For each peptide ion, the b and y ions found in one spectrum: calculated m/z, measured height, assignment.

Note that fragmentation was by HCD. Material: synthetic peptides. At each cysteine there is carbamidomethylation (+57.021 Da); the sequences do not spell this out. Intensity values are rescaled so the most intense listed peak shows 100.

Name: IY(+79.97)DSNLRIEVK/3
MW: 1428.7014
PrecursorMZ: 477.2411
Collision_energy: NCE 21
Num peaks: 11
147.113 11 y1
246.181 41 y2
357.121 8 b2
471.708 5 b7++
472.148 5 b3
479.788 11 y8++
528.250 4 b8++
537.301 26 y9++
592.771 100 b9++
642.305 10 b10++
658.816 61 y10++

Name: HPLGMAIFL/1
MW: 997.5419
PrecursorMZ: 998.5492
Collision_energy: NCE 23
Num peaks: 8
235.119 21 b2
348.203 11 b3
536.265 11 b5
607.302 29 b6
720.386 100 b7
764.438 82 y7
861.490 74 y8
867.455 64 b8

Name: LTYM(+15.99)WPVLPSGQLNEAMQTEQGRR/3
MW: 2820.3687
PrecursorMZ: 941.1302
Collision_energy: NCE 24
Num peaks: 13
215.139 2 b2
378.202 5 b3
525.238 15 b4
711.317 12 b5
808.370 2 b6
809.392 2 y14++
901.434 37 y16++
957.976 8 y17++
1007.510 8 y18++
1020.522 3 b8
1056.037 100 y19++
1149.076 18 y20++
1222.594 3 y21++

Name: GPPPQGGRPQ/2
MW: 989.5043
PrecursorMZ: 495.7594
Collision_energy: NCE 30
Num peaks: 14
155.081 56 b2
244.129 2 y2
252.134 15 b3
349.187 2 b4
370.196 14 y7++
418.722 82 y8++
457.252 1 y4
467.249 9 y9++
477.246 1 b5
514.273 9 y5
642.332 5 y6
739.385 67 y7
747.390 1 b8
836.437 100 y8

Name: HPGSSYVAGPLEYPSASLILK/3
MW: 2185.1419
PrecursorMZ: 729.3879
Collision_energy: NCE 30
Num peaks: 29
147.113 4 y1
235.119 9 b2
260.197 6 y2
364.672 3 b7++
373.281 4 y3
400.190 6 b8++
414.763 31 y8++
428.701 17 b9++
477.227 24 b10++
486.365 2 y4
496.295 8 y9++
533.769 7 b11++
573.397 3 y5
598.291 5 b12++
629.268 10 b6
644.434 5 y6
665.884 8 y12++
728.336 23 b7
731.466 13 y7
799.373 22 b8
828.519 100 y8
856.395 66 b9
991.582 31 y9
1066.532 8 b11
1120.625 18 y10
1195.574 20 b12
1233.709 4 y11
1330.762 2 y12
1358.638 5 b13

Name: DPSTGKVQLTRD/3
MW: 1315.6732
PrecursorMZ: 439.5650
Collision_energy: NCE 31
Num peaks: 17
213.087 20 b2
290.146 6 y2
300.119 6 b3
366.206 2 y6++
391.194 27 y3
430.253 15 y7++
458.764 50 y8++
504.278 49 y4
509.288 37 y9++
514.275 3 b10++
552.804 100 y10++
601.330 8 y11++
632.336 81 y5
731.405 87 y6
859.500 5 y7
916.521 19 y8
1017.569 2 y9

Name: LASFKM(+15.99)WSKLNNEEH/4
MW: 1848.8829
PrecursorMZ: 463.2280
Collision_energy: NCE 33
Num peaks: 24
156.077 100 y1
185.128 23 b2
272.160 1 b3
285.119 17 y2
378.170 2 y6++
414.162 4 y3
442.217 7 y7++
477.894 11 y11+++
485.733 9 y8++
526.917 13 y12+++
528.205 11 y4
548.286 2 b9++
555.928 30 y13+++
578.773 14 y9++
579.607 25 y14+++
642.248 25 y5
652.290 18 y10++
716.338 12 y11++
755.332 21 y6
789.872 5 y12++
833.388 2 y13++
883.427 7 y7
970.459 7 y8
1156.538 3 y9

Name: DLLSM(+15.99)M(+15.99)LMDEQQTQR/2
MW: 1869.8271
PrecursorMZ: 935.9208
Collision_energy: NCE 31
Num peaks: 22
175.119 23 y1
229.118 58 b2
303.178 19 y2
342.202 17 b3
404.225 36 y3
429.234 8 b4
532.284 30 y4
576.270 4 b5
648.290 4 y10++
660.342 35 y5
721.807 7 y11++
723.305 7 b6
765.323 7 y12++
789.385 46 y6
821.865 3 y13++
836.389 6 b7
904.412 95 y7
1035.452 100 y8
1148.536 54 y9
1295.572 27 y10
1442.607 7 y11
1529.639 9 y12

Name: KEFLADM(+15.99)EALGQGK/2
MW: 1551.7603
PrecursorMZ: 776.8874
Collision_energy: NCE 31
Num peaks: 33
147.113 18 y1
204.134 73 y2
258.145 36 b2
332.193 24 y3
389.214 100 y4
405.213 35 b3
490.723 3 b8++
502.298 49 y5
518.297 35 b4
526.242 4 b9++
573.336 39 y6
574.784 4 y11++
582.784 3 b10++
589.334 28 b5
611.295 1 b11++
648.319 6 y12++
702.378 26 y7
703.835 3 b13++
704.361 35 b6
712.840 3 y13++
849.413 34 y8
851.397 8 b7
964.440 40 y9
980.439 14 b8
1035.478 76 y10
1051.476 20 b9
1148.562 33 y11
1164.561 18 b10
1221.582 10 b11
1295.630 41 y12
1349.641 11 b12
1406.662 6 b13
1424.673 21 y13

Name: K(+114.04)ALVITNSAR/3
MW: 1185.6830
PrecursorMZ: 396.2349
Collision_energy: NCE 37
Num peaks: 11
175.119 79 y1
246.156 14 y2
314.182 26 b2
333.188 28 y3
427.266 75 b3
447.231 69 y4
472.780 37 y9++
526.335 43 b4
548.279 100 y5
639.419 19 b5
661.363 30 y6

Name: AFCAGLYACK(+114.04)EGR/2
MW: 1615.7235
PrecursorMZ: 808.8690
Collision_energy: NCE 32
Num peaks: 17
175.119 11 y1
219.113 11 b2
232.140 14 y2
361.183 6 y3
379.143 26 b3
499.230 4 y7++
507.202 8 b5
603.321 10 y4
620.286 6 b6
699.816 4 y11++
763.352 28 y5
834.389 71 y6
997.452 100 y7
1110.536 25 y8
1167.557 95 y9
1238.595 60 y10
1398.625 22 y11